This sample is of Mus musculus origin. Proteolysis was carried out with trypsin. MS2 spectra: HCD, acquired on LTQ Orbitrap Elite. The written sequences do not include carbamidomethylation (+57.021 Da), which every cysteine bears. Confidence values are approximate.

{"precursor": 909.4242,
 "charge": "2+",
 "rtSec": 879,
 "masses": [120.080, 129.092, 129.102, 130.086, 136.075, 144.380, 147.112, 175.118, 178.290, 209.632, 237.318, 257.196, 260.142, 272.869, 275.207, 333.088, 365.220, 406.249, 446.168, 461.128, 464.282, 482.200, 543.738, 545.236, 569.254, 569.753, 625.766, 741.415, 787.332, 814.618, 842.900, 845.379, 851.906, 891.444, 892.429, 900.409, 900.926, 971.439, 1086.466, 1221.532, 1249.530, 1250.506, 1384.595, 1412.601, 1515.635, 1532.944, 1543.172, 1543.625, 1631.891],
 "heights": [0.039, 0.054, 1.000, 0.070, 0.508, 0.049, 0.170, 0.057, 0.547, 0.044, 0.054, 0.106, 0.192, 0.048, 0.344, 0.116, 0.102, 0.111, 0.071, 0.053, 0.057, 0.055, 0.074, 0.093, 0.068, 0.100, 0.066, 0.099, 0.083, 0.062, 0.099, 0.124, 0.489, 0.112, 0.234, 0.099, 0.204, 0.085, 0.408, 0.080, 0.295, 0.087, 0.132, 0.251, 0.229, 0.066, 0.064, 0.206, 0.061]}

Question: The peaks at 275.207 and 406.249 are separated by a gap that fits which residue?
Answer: The step is 131.042; methionine (M) has residue mass 131.040 and matches it.

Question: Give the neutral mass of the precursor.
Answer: 1816.834 Da, the result of (m/z minus 1.00728) times 2.

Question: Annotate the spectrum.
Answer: y1-H2O at 129.102; immonium Y at 136.075; y13^2 at 851.906; b9 at 1086.466; y2 at 275.207; b10 at 1249.530; b11 at 1412.601; a12 at 1515.635; b12 at 1543.625; internal MK at 260.142; y1 at 147.112; a11 at 1384.595; y3 at 406.249; y2-H2O at 257.196; b7 at 900.409; y13-H2O^2 at 842.900; a10 at 1221.532; b9^2 at 543.738; y1-NH3 at 130.086

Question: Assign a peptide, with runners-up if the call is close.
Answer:
  DQREEELGEYYMKK (almost certain, 99%)

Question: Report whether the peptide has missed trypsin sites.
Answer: The sequence shows 2: after R3 and K13.

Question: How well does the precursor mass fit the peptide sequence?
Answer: Compared with the calculated m/z (909.4224), the error amounts to +2.0 ppm.